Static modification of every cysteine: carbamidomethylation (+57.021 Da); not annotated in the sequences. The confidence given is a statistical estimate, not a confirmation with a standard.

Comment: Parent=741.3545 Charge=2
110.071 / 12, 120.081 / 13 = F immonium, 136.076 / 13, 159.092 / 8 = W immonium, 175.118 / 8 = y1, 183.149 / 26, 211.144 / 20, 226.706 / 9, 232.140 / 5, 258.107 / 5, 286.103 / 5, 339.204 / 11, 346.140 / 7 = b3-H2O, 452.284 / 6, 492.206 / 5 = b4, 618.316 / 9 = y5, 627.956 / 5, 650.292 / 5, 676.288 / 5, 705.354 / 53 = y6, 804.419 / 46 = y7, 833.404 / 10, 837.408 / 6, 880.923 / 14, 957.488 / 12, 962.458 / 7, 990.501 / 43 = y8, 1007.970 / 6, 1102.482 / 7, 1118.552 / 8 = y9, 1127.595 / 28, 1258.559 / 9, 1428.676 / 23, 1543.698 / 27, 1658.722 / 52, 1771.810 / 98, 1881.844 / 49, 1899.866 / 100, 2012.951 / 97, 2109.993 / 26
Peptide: FSEQWVSSLNER
Confidence: near certain, 99%
Lower-ranked matches: none close
Chemical formula: C65H96N18O22; Calculated mass: 1480.6947 Da; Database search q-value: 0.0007; From protein: Kinesin-like protein KIF11 (KIF11, P52732); Position in protein: 829-840; Specificity: one end was not made by the enzyme

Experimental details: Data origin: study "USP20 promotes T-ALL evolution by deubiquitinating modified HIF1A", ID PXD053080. The sample was sourced from Homo sapiens. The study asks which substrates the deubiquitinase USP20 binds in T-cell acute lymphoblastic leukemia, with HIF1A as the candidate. The sample: material: cell lysate immunoprecipitate; genotype: USP20-Flag overexpression; treatment: control IgG pull-down. Enzyme: trypsin. For these measurements the instrument was Orbitrap Exploris 480. The software merged each recognised isotope cluster into one peak at charge 1.